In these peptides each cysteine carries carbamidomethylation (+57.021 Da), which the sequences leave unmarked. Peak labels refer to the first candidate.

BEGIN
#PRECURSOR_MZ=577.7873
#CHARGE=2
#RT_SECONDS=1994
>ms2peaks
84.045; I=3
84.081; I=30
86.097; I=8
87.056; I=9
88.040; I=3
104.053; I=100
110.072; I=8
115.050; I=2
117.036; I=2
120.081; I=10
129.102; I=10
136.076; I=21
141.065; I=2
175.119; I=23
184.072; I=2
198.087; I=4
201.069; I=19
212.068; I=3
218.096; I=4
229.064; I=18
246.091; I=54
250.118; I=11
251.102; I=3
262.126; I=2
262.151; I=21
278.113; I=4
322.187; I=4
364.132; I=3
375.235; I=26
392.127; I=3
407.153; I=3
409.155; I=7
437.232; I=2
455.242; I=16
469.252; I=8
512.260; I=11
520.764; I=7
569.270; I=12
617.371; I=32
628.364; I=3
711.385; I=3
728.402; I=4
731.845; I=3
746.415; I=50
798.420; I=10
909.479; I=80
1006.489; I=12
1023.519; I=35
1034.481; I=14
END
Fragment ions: 84.045 imm. E-H2O, 86.097 imm. L/I, 87.056 imm. N, 104.053 imm. M, 136.076 imm. Y, 175.119 y1, 218.096 a2, 229.064 b2-NH3, 246.091 b2, 250.118 int. NY-CO, 262.151 y2, 278.113 int. NY, 375.235 y3, 392.127 b3-NH3, 407.153 int. NYE, 409.155 b3, 455.242 y6++, 512.260 y7++, 569.270 parent-NH3++, 617.371 y4, 728.402 y5-H2O, 746.415 y5, 909.479 y6, 1006.489 y7-NH3, 1023.519 y7
Best hit: MNYEK[+114.0429]LSR [near certain]
Calculated monoisotopic mass: 1153.5550 Da
Mass error: +4.4 ppm
Intensity explained: 78%
Backbone bonds with an ion: 7 of 7
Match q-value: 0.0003
Stretches of unproven order: none

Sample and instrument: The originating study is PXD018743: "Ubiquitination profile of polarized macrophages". Species of origin: Mus musculus. The study profiles protein ubiquitination in mouse macrophages polarized by different stimuli. Macrophages treated with PBS (control), LPS (pro-inflammatory) or IL-4 (alternative stimulation) were subjected to ubiquitin-remnant (K-ε-GG) peptide enrichment and label-free LC-MS/MS, one run per condition. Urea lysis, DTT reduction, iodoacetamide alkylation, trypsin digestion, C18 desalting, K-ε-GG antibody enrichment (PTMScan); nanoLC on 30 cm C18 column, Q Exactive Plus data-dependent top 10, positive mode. The sample: material: macrophages; treatment: interleukin-4; extract: K-ε-GG ubiquitin remnant peptide enrichment. The digestion used trypsin. Fragmentation technique: HCD.